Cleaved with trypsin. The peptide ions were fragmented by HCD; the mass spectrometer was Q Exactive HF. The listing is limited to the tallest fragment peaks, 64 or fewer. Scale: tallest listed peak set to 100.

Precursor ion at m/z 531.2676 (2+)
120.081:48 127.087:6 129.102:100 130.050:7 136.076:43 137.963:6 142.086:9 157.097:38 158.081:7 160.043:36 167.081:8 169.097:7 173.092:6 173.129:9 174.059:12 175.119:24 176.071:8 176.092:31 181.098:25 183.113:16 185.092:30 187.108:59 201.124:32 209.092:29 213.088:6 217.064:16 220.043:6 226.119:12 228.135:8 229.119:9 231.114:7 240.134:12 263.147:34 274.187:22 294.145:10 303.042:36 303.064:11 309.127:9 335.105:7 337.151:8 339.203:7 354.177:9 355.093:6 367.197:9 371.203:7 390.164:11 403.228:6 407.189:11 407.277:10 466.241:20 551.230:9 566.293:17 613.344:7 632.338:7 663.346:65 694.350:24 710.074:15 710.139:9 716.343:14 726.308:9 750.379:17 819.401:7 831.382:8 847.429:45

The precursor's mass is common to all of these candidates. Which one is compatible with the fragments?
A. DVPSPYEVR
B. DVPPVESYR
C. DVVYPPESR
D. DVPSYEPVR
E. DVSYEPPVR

A fits best. b and y ions matched to peaks: 7 for A, 3 for B, 2 for C, 5 for D and 3 for E.

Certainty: 99%
Peaks accounted for: y5 = 663.346, a2 = 187.108, y7 = 847.429, imm. Y = 136.076, y1 = 175.119, y2 = 274.187, y6 = 750.379, y4 = 566.293, internal PYE = 390.164, b3-H2O = 294.145, y3 = 403.228